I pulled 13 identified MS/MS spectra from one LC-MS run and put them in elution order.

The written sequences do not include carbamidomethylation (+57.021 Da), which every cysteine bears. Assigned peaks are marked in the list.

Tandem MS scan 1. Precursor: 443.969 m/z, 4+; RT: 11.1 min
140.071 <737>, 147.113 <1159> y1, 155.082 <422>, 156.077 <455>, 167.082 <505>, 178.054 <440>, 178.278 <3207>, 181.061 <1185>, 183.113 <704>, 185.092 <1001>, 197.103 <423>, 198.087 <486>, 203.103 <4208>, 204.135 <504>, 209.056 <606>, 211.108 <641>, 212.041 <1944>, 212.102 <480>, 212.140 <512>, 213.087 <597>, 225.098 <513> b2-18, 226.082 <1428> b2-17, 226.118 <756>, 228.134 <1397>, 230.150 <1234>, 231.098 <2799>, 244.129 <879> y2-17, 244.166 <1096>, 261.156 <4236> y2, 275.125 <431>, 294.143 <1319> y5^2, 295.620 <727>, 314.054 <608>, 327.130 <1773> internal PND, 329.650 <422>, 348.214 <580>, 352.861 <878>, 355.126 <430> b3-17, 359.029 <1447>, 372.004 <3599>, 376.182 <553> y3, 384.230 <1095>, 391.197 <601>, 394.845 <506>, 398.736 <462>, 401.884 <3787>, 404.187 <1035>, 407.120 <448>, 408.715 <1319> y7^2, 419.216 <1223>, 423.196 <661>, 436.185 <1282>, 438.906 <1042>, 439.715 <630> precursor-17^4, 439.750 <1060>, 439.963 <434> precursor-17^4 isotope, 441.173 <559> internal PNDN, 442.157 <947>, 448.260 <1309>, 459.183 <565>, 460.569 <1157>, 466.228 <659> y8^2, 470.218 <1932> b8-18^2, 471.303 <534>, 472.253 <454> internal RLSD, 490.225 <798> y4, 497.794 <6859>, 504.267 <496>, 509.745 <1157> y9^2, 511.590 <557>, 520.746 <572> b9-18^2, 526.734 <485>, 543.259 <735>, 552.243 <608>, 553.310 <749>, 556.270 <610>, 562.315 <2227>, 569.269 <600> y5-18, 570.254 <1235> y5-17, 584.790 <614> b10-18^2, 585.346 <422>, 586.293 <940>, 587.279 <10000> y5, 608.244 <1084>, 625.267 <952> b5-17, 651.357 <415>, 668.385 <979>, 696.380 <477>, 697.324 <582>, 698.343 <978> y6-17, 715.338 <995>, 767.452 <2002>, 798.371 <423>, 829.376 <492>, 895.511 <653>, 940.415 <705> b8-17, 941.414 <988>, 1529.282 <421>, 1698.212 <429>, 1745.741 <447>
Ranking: {"QNENRLSDTKPNDNK": "high"}
Matched intensity: 32% | Order not shown by the fragments: Q1-L6, T9-K10

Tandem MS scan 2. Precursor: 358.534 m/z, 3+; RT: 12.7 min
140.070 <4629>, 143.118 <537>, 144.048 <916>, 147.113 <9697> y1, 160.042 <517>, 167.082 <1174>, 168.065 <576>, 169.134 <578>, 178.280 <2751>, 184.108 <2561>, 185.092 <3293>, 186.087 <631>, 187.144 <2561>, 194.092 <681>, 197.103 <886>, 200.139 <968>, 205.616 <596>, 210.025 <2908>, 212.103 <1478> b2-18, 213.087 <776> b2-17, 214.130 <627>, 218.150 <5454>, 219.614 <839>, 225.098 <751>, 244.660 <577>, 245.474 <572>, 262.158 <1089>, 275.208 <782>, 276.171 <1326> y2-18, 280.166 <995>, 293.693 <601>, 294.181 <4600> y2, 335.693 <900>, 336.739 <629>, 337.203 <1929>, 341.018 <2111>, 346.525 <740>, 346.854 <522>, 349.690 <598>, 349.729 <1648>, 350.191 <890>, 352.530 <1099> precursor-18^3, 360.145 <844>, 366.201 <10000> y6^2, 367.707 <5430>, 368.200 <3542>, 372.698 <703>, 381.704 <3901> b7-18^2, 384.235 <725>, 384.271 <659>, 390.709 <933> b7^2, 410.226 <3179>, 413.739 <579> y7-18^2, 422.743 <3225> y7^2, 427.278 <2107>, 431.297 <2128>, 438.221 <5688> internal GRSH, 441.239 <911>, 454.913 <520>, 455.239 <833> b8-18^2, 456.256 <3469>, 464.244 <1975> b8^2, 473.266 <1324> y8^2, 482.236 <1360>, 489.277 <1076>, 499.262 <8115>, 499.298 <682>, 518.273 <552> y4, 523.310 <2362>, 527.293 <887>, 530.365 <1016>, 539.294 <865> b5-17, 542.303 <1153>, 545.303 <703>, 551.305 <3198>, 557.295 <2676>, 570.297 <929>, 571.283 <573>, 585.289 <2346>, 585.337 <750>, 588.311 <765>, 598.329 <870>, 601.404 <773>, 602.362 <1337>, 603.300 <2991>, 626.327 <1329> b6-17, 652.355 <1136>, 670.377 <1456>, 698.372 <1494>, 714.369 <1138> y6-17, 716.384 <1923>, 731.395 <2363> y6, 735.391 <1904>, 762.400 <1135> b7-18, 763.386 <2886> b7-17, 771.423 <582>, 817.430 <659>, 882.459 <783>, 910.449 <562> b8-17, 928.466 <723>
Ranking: {"QTIGRSHFK": "high"}
Matched intensity: 33% | Order not shown by the fragments: G4-R5, S6-H7

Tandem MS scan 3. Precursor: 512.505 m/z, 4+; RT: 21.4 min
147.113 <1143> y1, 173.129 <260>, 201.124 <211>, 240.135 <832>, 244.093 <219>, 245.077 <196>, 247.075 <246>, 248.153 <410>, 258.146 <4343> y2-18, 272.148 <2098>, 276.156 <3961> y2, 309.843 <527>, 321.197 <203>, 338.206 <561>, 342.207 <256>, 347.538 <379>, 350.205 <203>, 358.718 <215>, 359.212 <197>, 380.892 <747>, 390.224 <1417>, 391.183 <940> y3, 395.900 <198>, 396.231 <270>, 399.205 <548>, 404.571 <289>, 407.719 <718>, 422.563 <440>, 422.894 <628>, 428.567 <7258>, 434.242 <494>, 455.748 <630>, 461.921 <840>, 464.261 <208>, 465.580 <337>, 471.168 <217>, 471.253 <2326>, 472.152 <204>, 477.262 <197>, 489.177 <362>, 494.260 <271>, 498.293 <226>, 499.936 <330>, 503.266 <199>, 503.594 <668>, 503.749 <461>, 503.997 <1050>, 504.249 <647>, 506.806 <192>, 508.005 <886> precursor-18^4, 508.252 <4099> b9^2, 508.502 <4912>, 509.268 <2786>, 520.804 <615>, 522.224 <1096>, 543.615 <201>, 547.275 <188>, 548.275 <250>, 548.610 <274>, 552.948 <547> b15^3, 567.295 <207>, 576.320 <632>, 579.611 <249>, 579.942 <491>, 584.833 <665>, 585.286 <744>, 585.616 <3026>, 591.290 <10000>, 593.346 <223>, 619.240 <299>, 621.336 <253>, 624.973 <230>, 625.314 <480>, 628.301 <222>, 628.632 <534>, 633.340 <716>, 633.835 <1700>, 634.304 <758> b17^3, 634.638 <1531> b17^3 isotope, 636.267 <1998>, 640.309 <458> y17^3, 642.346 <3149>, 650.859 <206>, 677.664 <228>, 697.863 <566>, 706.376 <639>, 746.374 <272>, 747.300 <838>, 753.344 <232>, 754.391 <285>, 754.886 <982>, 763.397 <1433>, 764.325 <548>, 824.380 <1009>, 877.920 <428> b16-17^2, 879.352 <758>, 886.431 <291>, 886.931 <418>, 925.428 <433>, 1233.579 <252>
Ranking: {"KDVMLQNGETPKDLSDEK": "fairly high"}
Matched intensity: 20% | Order not shown by the fragments: D2-E9, T10-S15

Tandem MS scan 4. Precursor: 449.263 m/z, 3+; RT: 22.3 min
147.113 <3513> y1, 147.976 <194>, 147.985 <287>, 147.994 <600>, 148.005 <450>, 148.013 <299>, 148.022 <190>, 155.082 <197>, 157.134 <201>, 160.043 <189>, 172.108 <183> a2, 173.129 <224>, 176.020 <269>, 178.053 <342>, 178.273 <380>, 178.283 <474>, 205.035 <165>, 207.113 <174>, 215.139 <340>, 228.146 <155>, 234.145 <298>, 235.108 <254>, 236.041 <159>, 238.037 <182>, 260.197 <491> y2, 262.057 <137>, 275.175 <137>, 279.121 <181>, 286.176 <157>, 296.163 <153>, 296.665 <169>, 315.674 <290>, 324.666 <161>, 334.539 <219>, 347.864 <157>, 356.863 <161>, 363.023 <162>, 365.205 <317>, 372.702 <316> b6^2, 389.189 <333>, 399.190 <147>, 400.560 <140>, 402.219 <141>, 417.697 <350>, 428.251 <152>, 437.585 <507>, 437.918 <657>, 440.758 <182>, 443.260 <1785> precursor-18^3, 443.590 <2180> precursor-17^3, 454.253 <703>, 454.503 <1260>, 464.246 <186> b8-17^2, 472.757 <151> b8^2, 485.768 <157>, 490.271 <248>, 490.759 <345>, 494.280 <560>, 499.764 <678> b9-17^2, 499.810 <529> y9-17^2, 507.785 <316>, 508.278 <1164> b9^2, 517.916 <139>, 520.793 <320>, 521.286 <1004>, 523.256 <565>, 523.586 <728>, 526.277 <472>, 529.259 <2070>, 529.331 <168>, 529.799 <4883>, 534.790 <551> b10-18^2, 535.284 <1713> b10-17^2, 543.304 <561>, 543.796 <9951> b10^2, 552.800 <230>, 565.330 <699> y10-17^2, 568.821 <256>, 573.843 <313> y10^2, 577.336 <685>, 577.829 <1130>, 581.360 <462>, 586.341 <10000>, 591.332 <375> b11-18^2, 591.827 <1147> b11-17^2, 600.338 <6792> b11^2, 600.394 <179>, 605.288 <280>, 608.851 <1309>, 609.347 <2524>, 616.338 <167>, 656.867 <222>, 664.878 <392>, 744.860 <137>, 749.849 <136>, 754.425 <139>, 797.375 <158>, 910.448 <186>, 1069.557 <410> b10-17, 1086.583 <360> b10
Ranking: {"QAMTRRSLAALK": "high"}
Matched intensity: 43% | Order not shown by the fragments: Q1-A2, M3-R6, S7-L8

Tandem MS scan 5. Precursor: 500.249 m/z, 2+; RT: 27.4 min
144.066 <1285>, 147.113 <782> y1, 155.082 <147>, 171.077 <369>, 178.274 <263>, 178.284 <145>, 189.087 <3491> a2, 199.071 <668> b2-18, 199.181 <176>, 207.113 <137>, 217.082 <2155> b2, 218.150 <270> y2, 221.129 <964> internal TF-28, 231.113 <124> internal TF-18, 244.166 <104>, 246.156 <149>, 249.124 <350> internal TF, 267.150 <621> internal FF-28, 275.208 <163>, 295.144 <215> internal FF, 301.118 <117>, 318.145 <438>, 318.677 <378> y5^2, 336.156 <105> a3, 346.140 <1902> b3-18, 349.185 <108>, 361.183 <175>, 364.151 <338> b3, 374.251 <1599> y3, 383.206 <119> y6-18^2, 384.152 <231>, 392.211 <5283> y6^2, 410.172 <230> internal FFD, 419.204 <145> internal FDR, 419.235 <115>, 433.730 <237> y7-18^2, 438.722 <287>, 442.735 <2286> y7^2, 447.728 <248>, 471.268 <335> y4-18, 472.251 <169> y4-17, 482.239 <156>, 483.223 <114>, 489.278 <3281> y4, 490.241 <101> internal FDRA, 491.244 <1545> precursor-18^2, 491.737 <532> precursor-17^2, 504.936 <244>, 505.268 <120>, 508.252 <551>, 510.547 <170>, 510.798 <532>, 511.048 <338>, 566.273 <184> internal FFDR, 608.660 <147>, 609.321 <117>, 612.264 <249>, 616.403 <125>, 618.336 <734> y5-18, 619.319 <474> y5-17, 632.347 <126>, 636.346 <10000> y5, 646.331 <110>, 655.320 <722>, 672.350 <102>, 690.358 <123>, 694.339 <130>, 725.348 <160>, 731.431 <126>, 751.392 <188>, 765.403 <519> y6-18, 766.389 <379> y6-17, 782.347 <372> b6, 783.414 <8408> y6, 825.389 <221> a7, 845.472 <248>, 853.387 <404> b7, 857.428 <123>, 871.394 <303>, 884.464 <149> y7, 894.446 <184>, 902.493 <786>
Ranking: {"DTFFDRAK": "high"}
Matched intensity: 82% | Order not shown by the fragments: none

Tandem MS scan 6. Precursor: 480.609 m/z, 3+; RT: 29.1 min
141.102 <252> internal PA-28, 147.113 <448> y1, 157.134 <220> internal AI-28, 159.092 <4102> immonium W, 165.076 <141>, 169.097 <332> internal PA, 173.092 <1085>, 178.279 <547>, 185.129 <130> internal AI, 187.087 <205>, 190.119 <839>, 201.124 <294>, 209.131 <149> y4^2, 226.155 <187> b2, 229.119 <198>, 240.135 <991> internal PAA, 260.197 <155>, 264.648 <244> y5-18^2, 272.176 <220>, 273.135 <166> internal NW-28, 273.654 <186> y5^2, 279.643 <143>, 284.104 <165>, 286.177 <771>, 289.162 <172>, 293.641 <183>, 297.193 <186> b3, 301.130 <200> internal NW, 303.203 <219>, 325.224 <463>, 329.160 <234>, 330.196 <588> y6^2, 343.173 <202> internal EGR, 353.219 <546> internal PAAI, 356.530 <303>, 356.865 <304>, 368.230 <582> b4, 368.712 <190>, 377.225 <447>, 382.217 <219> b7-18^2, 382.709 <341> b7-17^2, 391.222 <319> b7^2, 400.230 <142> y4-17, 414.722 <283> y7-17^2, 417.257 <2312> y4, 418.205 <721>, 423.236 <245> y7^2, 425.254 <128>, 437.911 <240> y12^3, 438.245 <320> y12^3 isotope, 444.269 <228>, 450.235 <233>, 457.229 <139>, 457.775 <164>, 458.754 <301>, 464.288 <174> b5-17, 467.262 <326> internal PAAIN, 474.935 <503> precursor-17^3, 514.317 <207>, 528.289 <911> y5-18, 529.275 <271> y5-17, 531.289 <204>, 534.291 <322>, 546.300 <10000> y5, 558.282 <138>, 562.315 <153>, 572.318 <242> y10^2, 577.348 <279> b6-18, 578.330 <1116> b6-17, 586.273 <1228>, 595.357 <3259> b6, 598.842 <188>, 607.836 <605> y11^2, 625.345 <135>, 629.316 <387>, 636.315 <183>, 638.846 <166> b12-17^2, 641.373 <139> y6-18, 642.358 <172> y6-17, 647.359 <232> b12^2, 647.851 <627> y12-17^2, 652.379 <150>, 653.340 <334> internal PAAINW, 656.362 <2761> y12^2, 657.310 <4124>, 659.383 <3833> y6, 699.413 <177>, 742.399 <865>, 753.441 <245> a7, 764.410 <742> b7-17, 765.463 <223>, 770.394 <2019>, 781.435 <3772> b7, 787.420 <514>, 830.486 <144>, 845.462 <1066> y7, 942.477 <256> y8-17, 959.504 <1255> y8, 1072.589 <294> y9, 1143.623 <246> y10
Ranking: {"KPAAINWIEGRGK": "high"}
Matched intensity: 70% | Order not shown by the fragments: G10-G12

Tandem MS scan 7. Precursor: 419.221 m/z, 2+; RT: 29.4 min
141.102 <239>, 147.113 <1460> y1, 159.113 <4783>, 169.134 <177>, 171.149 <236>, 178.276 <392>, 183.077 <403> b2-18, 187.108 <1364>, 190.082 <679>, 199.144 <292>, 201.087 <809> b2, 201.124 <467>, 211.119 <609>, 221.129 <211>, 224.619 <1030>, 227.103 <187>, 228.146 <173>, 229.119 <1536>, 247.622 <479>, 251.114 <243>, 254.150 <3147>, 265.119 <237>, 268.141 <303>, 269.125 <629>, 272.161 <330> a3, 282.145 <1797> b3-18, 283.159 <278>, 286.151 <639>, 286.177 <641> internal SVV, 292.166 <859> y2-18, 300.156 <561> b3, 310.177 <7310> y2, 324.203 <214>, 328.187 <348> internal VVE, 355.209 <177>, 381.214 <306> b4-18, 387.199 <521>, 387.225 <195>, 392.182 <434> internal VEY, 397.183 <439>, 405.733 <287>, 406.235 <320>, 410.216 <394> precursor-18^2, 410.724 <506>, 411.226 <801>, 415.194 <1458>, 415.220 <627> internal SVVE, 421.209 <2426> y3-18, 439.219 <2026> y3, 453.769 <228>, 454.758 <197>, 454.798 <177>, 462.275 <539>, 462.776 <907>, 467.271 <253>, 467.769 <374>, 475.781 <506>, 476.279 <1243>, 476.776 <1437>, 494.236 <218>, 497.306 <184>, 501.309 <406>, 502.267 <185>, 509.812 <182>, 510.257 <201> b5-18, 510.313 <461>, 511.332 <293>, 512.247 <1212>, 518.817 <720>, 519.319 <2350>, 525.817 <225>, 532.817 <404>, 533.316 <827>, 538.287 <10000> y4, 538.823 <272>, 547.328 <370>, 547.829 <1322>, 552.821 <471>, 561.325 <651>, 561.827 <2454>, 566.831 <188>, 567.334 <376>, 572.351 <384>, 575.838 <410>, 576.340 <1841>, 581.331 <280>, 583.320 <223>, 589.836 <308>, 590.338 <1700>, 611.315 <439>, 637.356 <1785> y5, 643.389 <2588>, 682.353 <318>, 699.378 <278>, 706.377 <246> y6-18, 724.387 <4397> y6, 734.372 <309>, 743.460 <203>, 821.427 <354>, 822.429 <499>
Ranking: {"[+42.0106]-ASVVEYK": "high"}
Matched intensity: 41% | Order not shown by the fragments: none

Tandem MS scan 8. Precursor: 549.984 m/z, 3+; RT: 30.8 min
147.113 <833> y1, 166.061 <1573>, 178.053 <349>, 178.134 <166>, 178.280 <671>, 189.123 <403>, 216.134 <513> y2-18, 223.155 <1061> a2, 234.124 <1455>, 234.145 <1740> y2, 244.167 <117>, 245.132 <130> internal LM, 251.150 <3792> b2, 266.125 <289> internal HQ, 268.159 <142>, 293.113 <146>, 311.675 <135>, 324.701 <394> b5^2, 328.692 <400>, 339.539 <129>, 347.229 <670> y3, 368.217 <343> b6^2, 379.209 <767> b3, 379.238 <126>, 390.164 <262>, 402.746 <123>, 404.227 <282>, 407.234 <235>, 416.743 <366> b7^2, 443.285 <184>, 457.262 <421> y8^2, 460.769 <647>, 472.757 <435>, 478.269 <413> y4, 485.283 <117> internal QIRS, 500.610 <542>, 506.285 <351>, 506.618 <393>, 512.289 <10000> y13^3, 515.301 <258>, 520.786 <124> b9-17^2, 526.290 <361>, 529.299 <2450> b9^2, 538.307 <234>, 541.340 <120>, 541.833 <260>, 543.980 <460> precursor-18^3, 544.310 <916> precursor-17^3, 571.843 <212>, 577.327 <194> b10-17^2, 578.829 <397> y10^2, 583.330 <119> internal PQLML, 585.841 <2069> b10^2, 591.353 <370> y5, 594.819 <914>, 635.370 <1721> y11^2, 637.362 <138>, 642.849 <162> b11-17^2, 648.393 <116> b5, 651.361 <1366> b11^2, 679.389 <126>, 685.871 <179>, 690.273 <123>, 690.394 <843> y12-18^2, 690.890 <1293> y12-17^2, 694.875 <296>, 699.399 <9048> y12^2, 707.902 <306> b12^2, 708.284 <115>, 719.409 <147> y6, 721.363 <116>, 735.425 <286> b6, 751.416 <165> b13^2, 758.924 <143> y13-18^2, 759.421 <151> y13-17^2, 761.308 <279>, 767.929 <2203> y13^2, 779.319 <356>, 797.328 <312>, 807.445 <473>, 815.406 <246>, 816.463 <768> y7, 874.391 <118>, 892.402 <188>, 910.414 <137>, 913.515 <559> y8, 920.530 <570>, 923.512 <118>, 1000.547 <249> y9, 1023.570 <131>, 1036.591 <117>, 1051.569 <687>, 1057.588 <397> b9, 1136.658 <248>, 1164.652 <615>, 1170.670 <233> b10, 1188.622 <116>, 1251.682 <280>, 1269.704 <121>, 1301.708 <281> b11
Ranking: {"IHQIRSPPQLMLSK": "high"}
Matched intensity: 73% | Order not shown by the fragments: none

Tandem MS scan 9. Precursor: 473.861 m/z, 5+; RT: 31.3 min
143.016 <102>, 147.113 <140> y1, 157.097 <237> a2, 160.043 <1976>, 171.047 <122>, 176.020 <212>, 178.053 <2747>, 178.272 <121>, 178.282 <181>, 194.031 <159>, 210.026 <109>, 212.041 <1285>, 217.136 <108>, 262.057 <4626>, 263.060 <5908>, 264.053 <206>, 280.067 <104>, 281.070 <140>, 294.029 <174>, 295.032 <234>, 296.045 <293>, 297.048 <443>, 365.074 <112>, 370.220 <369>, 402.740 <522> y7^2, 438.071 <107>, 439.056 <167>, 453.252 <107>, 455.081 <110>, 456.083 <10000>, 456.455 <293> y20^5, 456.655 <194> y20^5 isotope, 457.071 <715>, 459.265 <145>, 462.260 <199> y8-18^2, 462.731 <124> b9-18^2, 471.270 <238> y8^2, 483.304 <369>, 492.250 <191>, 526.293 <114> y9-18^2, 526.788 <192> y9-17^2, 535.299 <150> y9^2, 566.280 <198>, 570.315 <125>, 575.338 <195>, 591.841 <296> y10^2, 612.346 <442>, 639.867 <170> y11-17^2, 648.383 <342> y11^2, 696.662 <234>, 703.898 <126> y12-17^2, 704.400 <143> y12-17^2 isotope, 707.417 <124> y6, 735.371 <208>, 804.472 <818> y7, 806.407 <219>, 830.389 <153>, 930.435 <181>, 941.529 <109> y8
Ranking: {"SPEQRATATQLLQHPFVRSAK": "fairly high"}
Matched intensity: 12% | Order not shown by the fragments: P2-Q10, F16-A20

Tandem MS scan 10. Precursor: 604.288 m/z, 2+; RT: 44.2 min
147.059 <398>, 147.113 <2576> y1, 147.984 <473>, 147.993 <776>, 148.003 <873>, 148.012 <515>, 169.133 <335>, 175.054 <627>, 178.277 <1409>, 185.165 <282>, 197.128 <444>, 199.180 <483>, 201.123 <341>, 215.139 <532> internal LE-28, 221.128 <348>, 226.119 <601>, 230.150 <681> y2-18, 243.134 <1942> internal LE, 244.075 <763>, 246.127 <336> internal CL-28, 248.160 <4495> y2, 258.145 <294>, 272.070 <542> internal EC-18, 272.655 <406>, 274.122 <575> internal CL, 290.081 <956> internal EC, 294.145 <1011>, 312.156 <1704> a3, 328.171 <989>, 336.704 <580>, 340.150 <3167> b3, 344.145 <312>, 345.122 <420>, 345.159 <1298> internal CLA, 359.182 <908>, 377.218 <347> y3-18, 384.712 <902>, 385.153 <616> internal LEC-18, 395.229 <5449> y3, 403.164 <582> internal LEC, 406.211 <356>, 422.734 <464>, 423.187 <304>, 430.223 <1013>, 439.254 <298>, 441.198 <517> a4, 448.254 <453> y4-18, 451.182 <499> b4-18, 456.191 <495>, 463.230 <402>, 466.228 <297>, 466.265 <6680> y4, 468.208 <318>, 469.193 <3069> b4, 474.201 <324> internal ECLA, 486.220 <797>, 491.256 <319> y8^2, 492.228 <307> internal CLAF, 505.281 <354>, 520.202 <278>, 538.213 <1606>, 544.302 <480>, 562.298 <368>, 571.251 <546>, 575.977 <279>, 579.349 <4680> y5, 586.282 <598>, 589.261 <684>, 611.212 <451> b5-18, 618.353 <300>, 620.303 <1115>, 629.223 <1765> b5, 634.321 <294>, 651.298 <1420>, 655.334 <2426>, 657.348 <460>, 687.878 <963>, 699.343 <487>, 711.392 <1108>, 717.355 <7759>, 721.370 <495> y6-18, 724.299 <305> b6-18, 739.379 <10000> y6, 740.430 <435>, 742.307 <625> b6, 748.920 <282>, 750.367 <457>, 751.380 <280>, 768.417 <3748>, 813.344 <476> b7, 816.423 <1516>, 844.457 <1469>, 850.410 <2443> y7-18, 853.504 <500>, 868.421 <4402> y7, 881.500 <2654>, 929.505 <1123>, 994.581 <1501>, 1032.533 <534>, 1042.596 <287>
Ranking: {"[-17.0265]-QDLECLAFTK": "high"}
Matched intensity: 53% | Order not shown by the fragments: Q1-D2
Probably mixed in: RLCPQLIIVPPNFDK/3 at m/z 604.01, with b3 430.223, y5 620.303, b5 655.334, y6 717.355, b6 768.417, y7 816.423, b7 881.500, y8 929.505, b8 994.581, y9 1042.596

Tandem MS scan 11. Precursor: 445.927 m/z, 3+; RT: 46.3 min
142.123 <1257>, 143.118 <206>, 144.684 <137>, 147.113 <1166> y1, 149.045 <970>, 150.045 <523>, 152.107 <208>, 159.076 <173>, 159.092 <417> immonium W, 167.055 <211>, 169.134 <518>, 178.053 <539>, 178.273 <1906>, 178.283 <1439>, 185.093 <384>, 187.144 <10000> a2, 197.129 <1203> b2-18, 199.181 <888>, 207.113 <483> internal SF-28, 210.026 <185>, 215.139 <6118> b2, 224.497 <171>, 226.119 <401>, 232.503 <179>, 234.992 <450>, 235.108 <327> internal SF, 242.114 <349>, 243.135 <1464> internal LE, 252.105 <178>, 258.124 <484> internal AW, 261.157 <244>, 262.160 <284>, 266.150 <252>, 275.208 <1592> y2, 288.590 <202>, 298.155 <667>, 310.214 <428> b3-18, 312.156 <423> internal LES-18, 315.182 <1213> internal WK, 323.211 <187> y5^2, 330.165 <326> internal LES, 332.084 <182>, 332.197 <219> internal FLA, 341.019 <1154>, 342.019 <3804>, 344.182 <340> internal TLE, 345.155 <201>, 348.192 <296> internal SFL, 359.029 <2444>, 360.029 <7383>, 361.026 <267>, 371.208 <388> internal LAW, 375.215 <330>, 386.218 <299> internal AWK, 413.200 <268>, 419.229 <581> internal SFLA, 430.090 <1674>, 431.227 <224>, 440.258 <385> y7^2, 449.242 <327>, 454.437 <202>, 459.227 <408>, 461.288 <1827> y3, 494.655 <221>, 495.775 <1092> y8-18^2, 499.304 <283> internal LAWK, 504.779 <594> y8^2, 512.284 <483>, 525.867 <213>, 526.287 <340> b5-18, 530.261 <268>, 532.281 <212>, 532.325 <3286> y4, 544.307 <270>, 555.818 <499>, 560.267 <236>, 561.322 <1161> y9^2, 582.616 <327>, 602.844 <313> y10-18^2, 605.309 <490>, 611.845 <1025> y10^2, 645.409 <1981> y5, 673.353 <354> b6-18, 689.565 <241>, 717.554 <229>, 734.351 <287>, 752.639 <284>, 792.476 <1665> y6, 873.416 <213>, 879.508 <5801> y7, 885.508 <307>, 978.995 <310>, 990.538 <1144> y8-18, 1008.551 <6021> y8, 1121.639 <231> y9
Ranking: {"ITLESFLAWKK": "high"}
Matched intensity: 60% | Order not shown by the fragments: none

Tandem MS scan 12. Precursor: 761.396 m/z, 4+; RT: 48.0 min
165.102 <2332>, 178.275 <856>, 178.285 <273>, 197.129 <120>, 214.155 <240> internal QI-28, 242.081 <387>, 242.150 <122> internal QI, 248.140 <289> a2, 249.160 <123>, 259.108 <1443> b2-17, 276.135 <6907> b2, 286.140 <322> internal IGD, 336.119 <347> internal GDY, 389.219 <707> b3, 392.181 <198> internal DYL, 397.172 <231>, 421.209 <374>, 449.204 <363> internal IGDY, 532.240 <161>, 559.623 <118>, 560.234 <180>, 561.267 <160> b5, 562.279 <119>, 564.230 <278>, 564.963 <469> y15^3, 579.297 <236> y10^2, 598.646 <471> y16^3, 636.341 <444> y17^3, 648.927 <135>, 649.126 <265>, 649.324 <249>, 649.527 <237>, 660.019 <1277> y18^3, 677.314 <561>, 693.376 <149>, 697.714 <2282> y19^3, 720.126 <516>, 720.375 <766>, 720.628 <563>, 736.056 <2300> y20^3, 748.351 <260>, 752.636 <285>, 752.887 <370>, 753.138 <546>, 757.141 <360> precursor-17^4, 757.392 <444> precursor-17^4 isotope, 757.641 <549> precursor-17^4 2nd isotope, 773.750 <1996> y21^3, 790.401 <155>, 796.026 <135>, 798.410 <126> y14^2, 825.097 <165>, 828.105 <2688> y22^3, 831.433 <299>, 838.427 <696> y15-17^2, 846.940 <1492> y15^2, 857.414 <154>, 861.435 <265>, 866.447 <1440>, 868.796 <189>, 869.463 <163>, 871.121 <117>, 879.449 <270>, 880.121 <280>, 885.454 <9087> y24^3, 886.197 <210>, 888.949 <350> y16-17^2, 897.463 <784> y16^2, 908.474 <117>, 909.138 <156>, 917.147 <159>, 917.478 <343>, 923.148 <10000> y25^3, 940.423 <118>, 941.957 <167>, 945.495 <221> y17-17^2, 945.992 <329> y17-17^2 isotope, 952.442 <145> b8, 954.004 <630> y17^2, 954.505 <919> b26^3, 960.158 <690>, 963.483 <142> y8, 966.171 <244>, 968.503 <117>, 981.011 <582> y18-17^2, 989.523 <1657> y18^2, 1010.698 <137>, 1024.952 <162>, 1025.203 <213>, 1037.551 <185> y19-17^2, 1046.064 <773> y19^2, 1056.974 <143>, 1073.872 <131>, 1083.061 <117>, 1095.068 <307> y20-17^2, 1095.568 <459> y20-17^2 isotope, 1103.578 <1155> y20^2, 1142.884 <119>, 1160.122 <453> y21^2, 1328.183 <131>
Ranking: {"FQIGDYLDIAITPPNRAPPPSGRMRPY": "high"}
Matched intensity: 76% | Order not shown by the fragments: F1-Q2, G4-D5, P14-A17, P20-P26

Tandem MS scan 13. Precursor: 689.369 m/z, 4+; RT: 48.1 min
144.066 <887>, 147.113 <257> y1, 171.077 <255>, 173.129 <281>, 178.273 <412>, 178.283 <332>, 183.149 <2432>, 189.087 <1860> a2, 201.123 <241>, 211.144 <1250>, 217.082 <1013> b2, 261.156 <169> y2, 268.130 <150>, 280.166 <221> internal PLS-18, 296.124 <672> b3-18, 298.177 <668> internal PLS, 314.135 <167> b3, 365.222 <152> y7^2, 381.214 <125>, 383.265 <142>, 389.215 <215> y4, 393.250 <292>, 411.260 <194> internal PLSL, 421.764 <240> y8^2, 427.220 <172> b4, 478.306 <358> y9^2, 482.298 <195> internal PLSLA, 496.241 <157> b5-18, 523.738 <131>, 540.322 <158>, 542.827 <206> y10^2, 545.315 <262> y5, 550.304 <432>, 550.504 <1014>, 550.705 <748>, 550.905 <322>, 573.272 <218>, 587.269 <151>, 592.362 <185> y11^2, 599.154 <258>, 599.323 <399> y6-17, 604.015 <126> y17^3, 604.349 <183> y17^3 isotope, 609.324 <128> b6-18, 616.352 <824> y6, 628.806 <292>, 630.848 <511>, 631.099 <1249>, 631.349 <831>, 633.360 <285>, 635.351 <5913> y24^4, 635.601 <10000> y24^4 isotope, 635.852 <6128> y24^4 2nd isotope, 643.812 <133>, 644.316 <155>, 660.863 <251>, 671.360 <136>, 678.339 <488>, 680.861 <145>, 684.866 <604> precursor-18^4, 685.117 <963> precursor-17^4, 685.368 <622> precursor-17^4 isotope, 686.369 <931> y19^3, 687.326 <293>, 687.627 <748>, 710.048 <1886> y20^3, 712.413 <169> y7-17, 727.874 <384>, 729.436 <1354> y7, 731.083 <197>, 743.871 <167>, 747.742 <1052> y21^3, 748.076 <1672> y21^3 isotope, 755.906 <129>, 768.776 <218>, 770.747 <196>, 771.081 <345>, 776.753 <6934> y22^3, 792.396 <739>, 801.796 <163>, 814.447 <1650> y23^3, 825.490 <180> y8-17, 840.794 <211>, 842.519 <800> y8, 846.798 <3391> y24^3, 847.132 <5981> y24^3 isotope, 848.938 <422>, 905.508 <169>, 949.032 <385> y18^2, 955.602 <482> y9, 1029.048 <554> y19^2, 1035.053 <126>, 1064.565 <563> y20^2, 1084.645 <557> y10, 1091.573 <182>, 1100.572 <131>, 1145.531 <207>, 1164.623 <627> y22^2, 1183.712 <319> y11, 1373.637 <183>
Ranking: {"DTPLSLACSGGRQEVVELLLARGANK": "high"}
Matched intensity: 76% | Order not shown by the fragments: D1-T2, G10-V15, G23-A24

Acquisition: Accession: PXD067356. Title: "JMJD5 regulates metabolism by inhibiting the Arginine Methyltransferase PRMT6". Species listed for the study: Homo sapiens and Mus musculus. Conditions of this sample: genotype: JMJD5 wild type. The sample was digested using trypsin. Spectra were acquired by HCD fragmentation; the instrument was Orbitrap Fusion Lumos.